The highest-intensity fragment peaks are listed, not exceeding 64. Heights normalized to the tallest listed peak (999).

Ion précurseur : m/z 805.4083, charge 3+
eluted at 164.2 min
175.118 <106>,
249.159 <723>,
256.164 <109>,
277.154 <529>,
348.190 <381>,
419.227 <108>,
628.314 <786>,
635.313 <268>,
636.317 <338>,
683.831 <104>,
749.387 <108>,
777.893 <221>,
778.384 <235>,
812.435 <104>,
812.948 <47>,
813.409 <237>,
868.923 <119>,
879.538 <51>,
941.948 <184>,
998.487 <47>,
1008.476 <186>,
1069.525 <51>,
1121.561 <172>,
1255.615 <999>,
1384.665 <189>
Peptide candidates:
1. YLAALEQAGLEPANSHC[+57.0215]LTSLR (90%)
PTMs: carbamidomethylation on C17
Formula: C104H168N30O34S
Calculated monoisotopic mass: 2413.2060 Da
Intensity explained: 78%
Backbone bonds with an ion: 10 of 21
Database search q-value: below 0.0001
Protein: Acetoacetyl-coenzyme A synthetase (aacs, Q88IC8)
Organism: Pseudomonas putida
Interpreted peaks:
175.118 <106> y1+,
249.159 <723> a2+,
256.164 <109> LAA internal,
277.154 <529> b2+,
348.190 <381> b3+,
419.227 <108> b4+,
628.314 <786> y11++,
635.313 <268> ?,
636.317 <338> ?,
683.831 <104> y12-H2O++,
749.387 <108> y6+,
777.893 <221> y14++,
778.384 <235> ?,
812.435 <104> ?,
812.948 <47> ?,
813.409 <237> y15++,
868.923 <119> y16-NH3++,
879.538 <51> ?,
941.948 <184> y17++,
998.487 <47> y18++,
1008.476 <186> ?,
1069.525 <51> y20++,
1121.561 <172> ?,
1255.615 <999> y11+,
1384.665 <189> y12+

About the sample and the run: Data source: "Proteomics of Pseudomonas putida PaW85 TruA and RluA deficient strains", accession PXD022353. Biological source: Pseudomonas putida KT2440. The sample: strain: PaW85 (KT2440 isogenic); material: whole cells; genotype: rluA deletion; medium: M9 glucose + casamino acids; time: mid-log phase. Proteins were subjected to digestion with trypsin. Spectra from LTQ Orbitrap XL.